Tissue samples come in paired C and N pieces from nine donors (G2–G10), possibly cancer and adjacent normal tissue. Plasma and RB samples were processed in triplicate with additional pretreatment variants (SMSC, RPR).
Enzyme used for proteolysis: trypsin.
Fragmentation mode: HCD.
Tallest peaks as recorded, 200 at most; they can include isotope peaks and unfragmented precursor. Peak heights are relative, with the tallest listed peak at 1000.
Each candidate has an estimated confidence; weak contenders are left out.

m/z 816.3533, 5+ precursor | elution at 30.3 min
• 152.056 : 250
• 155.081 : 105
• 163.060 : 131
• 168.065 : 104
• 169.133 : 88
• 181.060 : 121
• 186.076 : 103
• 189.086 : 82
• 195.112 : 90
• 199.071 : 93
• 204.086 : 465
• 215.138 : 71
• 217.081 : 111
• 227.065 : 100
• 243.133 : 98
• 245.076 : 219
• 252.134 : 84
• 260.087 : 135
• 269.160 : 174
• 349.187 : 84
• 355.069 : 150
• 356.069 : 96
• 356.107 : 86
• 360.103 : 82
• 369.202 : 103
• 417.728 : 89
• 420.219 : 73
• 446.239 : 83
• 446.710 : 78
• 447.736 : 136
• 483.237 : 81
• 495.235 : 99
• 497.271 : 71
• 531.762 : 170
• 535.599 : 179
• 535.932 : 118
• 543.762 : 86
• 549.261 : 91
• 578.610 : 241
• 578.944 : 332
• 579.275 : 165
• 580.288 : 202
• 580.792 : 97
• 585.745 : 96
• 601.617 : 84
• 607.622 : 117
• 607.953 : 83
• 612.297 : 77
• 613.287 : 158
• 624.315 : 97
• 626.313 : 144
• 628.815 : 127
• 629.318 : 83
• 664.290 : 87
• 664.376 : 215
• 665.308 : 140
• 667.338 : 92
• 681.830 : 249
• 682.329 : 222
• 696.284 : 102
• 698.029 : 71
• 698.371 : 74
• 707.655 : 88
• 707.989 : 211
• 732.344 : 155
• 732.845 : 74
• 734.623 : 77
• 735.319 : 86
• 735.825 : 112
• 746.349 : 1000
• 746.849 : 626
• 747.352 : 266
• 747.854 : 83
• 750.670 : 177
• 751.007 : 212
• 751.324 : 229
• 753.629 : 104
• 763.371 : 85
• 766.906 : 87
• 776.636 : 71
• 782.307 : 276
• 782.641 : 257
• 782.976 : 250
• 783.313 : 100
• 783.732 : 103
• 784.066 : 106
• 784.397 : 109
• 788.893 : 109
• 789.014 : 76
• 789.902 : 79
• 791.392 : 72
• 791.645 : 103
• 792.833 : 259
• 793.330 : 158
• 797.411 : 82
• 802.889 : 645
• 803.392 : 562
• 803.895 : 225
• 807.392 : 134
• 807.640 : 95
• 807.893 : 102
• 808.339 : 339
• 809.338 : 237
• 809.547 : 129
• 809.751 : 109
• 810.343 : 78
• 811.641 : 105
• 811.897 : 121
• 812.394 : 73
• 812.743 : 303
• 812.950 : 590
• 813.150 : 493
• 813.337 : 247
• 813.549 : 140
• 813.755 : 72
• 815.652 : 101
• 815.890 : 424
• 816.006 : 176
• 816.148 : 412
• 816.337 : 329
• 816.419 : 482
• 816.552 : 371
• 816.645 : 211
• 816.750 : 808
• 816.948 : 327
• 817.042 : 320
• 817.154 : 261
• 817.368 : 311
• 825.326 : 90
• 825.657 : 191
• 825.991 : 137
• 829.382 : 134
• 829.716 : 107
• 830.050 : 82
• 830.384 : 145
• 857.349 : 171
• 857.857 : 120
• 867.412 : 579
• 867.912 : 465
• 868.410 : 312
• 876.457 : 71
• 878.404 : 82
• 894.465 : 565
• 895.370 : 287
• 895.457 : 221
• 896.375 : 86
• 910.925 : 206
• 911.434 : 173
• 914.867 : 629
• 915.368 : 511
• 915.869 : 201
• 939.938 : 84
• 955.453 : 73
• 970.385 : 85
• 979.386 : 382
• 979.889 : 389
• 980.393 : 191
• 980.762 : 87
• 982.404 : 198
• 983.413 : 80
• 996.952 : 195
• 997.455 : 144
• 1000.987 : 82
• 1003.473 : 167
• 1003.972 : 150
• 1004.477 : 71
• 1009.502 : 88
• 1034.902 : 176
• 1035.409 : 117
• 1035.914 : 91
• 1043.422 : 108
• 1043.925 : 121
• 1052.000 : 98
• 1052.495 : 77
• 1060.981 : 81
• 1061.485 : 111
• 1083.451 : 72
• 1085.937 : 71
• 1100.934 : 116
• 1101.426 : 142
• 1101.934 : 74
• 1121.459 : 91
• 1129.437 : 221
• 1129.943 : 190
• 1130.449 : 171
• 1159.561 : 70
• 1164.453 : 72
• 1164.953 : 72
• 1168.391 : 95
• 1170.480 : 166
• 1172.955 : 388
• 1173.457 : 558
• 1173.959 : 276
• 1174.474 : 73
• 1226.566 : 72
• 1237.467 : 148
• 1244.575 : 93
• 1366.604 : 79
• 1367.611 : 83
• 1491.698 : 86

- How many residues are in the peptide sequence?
  The peptide has 36 residues.

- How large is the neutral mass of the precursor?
  4076.730 Da, found by subtracting 1.00728 from the m/z and multiplying the difference by 5.

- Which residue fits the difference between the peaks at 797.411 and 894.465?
  Subtraction gives 97.054, which matches the residue mass of proline (P) (97.053).

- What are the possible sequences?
  LKDLGHPVEEEDELESGDQEDEDDESEDPGKDLDHI [0.99]

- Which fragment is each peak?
  PG internal 155.08
ES-CO internal 189.09
ES-H2O internal 199.07
EL-CO internal 215.14
ES internal 217.08
ED-H2O internal 227.07
EL internal 243.13
ED internal 245.08
SGD internal 260.09
y2 269.16
DED internal 360.10
y8^2 447.74
y4 497.27
b14^3 535.60
b14^3 isotope 535.93
b15^3 578.61
b15^3 isotope 578.94
b15^3 2nd isotope 579.28
b16^3 607.62
b16^3 isotope 607.95
y5 612.30
y11^2 613.29
b11^2 624.32
PGKDLD internal 626.31
b6 664.38
b12^2 681.83
b12^2 isotope 682.33
b19^3 707.66
b19^3 isotope 707.99
y13^2 735.32
y13^2 isotope 735.83
b13^2 746.35
b13^2 isotope 746.85
b13^2 2nd isotope 747.35
b13^2 3rd isotope 747.85
b20^3 750.67
b20^3 isotope 751.01
y21^3 782.31
y21^3 isotope 782.64
y21^3 2nd isotope 782.98
y21^3 3rd isotope 783.31
b21^3 789.01
y14^2 792.83
y14^2 isotope 793.33
y7 797.41
b14^2 802.89
b14^2 isotope 803.39
b14^2 2nd isotope 803.90
p-H2O^5 812.74
p-NH3^5 812.95
p-NH3^5 isotope 813.15
y22^3 825.33
y22^3 isotope 825.66
y22^3 2nd isotope 825.99
y15^2 857.35
y15^2 isotope 857.86
b15^2 867.41
b15^2 isotope 867.91
b15^2 2nd isotope 868.41
y8-H2O 876.46
y8 894.47
b16^2 910.93
b16^2 isotope 911.43
y16^2 914.87
y16^2 isotope 915.37
y16^2 2nd isotope 915.87
y17-H2O^2 970.39
y17^2 979.39
y17^2 isotope 979.89
y17^2 2nd isotope 980.39
b18^2 996.95
b18^2 isotope 997.46
y18-NH3^2 1034.90
y18-NH3^2 isotope 1035.41
y18-NH3^2 2nd isotope 1035.91
y18^2 1043.42
y18^2 isotope 1043.93
b19^2 1060.98
b19^2 isotope 1061.49
y19^2 1100.93
y20^2 1129.44
y20^2 isotope 1129.94
y20^2 2nd isotope 1130.45
y21-NH3^2 1164.45
y21-NH3^2 isotope 1164.95
y21^2 1172.96
y21^2 isotope 1173.46
y21^2 2nd isotope 1173.96
y22^2 1237.47
b13 1491.70

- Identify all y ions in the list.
  y2, y4, y5, y7, y8, y11, y13, y14, y15, y16, y17, y18, y19, y20, y21 and y22.